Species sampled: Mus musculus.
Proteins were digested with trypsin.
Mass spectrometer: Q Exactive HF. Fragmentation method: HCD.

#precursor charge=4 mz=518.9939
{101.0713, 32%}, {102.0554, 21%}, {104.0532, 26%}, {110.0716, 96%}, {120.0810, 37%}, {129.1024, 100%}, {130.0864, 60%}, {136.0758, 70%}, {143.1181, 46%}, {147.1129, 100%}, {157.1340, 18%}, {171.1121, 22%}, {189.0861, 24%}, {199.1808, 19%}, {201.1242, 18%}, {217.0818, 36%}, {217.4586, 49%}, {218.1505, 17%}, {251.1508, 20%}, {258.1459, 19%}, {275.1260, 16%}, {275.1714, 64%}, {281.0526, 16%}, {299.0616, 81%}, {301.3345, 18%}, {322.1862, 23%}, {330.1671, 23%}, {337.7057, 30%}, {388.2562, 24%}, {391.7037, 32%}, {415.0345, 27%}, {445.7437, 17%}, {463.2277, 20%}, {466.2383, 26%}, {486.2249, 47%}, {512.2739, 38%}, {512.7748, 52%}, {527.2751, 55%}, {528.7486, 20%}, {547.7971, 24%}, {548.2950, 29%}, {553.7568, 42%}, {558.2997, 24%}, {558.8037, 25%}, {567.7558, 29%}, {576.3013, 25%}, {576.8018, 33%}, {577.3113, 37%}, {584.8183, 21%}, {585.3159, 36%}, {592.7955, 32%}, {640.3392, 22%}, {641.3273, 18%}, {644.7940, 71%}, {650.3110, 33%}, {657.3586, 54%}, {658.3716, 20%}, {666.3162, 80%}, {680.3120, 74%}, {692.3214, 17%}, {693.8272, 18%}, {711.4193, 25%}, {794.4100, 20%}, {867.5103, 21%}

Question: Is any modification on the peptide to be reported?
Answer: No modification to report.

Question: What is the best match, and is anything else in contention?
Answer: SEILDESDMYTDNRTRK, very high, 99%

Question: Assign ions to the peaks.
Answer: 102.06 imm. E, 104.05 imm. M, 129.10 y1-H2O, 130.09 y1-NH3, 136.08 imm. Y, 147.11 y1, 189.09 a2, 217.08 b2, 330.17 b3, 337.71 y5 2+, 445.74 y7 2+, 527.28 y8 2+, 592.80 y9 2+, 650.31 y10 2+, 693.83 y11 2+

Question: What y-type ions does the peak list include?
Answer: y1, y5, y7, y8, y9, y10 and y11.